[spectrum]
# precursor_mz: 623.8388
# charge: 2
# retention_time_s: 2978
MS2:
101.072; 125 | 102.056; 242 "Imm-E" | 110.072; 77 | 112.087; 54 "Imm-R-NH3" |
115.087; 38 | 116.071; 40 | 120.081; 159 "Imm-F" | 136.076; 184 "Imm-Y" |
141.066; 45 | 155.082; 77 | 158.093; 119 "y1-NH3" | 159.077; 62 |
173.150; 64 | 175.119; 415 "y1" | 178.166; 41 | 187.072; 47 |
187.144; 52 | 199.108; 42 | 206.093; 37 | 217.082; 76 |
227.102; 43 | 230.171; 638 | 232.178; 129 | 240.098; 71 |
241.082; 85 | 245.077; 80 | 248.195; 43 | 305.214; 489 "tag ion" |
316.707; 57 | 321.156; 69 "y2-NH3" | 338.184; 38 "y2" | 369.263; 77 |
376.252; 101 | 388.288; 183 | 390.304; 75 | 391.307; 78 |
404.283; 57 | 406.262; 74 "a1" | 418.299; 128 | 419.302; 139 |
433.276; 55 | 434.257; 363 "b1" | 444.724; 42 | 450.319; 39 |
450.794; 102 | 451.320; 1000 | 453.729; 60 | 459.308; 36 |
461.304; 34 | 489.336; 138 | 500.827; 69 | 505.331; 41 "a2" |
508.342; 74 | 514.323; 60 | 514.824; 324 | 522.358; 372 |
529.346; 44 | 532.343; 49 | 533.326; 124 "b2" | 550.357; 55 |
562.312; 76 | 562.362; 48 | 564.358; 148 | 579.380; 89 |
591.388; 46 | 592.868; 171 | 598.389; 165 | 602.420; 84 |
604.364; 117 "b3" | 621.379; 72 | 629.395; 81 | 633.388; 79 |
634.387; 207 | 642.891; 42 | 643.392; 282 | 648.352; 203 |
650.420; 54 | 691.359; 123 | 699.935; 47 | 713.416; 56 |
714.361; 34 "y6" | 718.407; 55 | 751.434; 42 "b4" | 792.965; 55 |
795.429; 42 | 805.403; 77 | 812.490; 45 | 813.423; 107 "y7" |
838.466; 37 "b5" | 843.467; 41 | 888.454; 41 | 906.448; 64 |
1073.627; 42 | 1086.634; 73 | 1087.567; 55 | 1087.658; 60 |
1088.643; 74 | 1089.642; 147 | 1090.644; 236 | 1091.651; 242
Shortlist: {"[TMTpro]-EVAFSAYR": "near certain"}
Calculated mass: 1245.6678 Da; Share of listed intensity explained: 24%; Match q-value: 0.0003; Observed mass: 1245.663 Da

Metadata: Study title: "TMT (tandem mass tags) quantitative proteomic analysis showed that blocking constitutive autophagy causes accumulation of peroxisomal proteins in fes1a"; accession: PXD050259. This one is from Arabidopsis thaliana. Sample details: material: seedlings; medium: MS solid medium. The proteins underwent trypsin digestion. Which instrument and fragmentation? Q Exactive HF and HCD.